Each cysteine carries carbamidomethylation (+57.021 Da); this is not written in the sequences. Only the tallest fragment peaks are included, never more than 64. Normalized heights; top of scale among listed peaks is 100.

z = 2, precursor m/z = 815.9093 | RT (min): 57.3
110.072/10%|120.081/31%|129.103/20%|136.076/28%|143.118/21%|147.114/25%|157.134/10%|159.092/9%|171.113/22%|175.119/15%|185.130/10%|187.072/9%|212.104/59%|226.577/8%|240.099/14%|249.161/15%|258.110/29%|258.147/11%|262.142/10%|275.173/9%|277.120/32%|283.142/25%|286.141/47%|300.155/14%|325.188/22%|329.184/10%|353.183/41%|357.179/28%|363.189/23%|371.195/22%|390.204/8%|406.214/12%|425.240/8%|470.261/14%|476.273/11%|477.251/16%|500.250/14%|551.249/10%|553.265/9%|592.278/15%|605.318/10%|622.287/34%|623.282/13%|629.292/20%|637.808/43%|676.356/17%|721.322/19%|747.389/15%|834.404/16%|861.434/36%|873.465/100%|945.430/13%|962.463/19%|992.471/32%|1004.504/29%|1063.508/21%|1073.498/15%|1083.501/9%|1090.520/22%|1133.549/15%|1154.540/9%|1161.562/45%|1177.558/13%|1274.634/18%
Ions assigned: 129.103 y1-H2O; 143.118 a2; 147.114 y1; 171.113 b2; 258.110 int. ADA; 258.147 a3; 275.173 y2; 286.141 b3; 300.155 int. DAL; 329.184 a4; 353.183 int. QLE-H2O; 357.179 b4; 371.195 int. QLE; 406.214 y3; 470.261 b5; 477.251 y4; 592.278 y5; 721.322 y6; 834.404 y7; 945.430 y8-NH3; 962.463 y8; 1073.498 y9-NH3; 1090.520 y9; 1161.562 y10
Match: VADALAQQLEDAMQK
P(correct): 0.99
Modifications: none | Precursor mass error: +0.5 ppm | Share of listed intensity explained: 38% | Bond coverage: 13 of 14 | Measured neutral mass: 1629.804 Da | Order taken from the database: V1-A2

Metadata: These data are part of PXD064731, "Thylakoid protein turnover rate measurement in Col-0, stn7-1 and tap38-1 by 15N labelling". The sample was sourced from Arabidopsis thaliana. The study asks how state transitions affect thylakoid protein turnover in Arabidopsis. In vivo 15N labelling was used to measure turnover rates in wild type Col-0 and in stn7-1 and tap38-1 knockout mutants, which are locked in State I and State II respectively. Only two wild-type runs, at labelling time points T0 and T1, are present here. Conditions of this sample: strain: Col-0; genotype: wild type; treatment: 15N metabolic labelling. Enzyme: trypsin. For these measurements the instrument was Orbitrap Exploris 240 and fragmentation was done by HCD.